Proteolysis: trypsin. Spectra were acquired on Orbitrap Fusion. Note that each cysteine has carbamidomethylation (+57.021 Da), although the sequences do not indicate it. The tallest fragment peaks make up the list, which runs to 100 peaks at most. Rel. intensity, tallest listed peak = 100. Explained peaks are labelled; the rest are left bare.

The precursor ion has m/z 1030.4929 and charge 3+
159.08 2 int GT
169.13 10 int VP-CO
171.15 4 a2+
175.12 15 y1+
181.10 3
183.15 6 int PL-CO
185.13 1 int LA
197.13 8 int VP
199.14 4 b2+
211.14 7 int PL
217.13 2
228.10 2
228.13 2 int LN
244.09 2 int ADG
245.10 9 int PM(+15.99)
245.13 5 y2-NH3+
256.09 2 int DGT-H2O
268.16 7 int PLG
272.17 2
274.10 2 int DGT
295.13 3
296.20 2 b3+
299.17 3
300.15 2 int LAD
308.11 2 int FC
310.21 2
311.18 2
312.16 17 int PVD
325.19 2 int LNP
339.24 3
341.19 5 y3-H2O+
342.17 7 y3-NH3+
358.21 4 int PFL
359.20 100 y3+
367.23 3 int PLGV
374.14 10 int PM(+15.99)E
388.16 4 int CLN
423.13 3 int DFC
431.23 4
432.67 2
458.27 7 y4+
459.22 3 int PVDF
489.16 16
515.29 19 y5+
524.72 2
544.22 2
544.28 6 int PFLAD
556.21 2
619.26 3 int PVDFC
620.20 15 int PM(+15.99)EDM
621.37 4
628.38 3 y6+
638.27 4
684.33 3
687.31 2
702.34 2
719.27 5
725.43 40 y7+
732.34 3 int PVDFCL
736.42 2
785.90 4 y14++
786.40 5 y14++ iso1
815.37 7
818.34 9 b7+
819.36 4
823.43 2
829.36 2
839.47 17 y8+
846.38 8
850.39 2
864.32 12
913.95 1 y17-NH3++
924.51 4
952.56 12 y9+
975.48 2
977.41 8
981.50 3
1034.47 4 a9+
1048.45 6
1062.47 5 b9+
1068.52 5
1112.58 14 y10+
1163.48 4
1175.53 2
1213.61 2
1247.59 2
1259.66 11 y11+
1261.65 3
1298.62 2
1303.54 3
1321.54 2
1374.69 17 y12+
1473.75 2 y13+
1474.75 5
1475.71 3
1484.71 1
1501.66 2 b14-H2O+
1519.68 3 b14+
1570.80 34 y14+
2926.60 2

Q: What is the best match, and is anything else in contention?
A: VVPM(+15.99)EDMPFLADGTPVDFCLNPLGVPSR
Estimated confidence: 85%
Competing matches: VVPMEDM(+15.99)PFLADGTPVDFCLNPLGVPSR, probability 10%
The peaks do not settle the modification site.

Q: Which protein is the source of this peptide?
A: DNA-directed RNA polymerase subunit beta (rpoB, Q5LMQ5, Ruegeria pomeroyi), residues 1111 to 1138.

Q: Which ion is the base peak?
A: m/z 359.20 corresponds to y3+, i.e. the last 3 residues (PSR), charge 1+.